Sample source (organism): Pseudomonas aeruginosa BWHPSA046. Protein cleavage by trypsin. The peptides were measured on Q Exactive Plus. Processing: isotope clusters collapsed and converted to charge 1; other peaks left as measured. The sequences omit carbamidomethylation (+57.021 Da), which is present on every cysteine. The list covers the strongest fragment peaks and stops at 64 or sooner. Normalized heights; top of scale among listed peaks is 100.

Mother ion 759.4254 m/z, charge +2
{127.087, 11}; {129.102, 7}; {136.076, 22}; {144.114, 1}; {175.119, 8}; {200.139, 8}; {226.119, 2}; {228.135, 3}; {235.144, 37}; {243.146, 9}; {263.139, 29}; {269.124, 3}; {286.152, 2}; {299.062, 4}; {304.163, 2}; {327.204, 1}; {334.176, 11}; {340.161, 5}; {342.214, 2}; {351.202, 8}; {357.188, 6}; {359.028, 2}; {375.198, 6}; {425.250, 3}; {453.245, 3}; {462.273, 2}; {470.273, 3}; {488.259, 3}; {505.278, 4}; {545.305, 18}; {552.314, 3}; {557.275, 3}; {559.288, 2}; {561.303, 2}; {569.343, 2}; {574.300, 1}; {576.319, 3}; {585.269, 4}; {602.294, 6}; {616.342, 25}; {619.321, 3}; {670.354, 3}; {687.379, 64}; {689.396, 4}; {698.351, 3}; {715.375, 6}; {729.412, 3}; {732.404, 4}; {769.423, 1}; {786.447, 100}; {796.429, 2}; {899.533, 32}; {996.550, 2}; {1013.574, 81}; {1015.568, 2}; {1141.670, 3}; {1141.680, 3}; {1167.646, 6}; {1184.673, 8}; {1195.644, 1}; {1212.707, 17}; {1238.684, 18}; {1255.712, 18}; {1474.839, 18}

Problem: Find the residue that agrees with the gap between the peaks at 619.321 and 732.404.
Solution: Subtraction gives 113.083, which matches the residue mass of leucine or isoleucine (L/I) (113.084).

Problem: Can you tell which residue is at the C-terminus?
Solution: R, that is, arginine.

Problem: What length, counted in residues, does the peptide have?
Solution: Residue count: 14.

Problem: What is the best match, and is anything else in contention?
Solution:
  YVAK(carb)NIVAAGLAER	90%

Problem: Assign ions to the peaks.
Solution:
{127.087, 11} [n/a]; {129.102, 7} [n/a]; {136.076, 22} [Imm-Y]; {144.114, 1} [n/a]; {175.119, 8} [y1]; {200.139, 8} [int. NI-28]; {226.119, 2} [n/a]; {228.135, 3} [int. NI]; {235.144, 37} [a2]; {243.146, 9} [int. AK(carb)]; {263.139, 29} [b2]; {269.124, 3} [n/a]; {286.152, 2} [y2-18]; {299.062, 4} [n/a]; {304.163, 2} [y2]; {327.204, 1} [int. NIV]; {334.176, 11} [b3]; {340.161, 5} [n/a]; {342.214, 2} [int. VAK(carb)]; {351.202, 8} [n/a]; {357.188, 6} [y3-18]; {359.028, 2} [n/a]; {375.198, 6} [y3]; {425.250, 3} [n/a]; {453.245, 3} [n/a]; {462.273, 2} [n/a]; {470.273, 3} [y4-18]; {488.259, 3} [n/a]; {505.278, 4} [b4]; {545.305, 18} [y5]; {552.314, 3} [n/a]; {557.275, 3} [n/a]; {559.288, 2} [n/a]; {561.303, 2} [n/a]; {569.343, 2} [n/a]; {574.300, 1} [n/a]; {576.319, 3} [n/a]; {585.269, 4} [n/a]; {602.294, 6} [b5-17]; {616.342, 25} [y6]; {619.321, 3} [b5]; {670.354, 3} [y7-17]; {687.379, 64} [y7]; {689.396, 4} [n/a]; {698.351, 3} [n/a]; {715.375, 6} [b6-17]; {729.412, 3} [n/a]; {732.404, 4} [b6]; {769.423, 1} [y8-17]; {786.447, 100} [y8]; {796.429, 2} [n/a]; {899.533, 32} [y9]; {996.550, 2} [y10-17]; {1013.574, 81} [y10]; {1015.568, 2} [n/a]; {1141.670, 3} [n/a]; {1141.680, 3} [n/a]; {1167.646, 6} [y11-17]; {1184.673, 8} [y11]; {1195.644, 1} [n/a]; {1212.707, 17} [n/a]; {1238.684, 18} [y12-17]; {1255.712, 18} [y12]; {1474.839, 18} [n/a]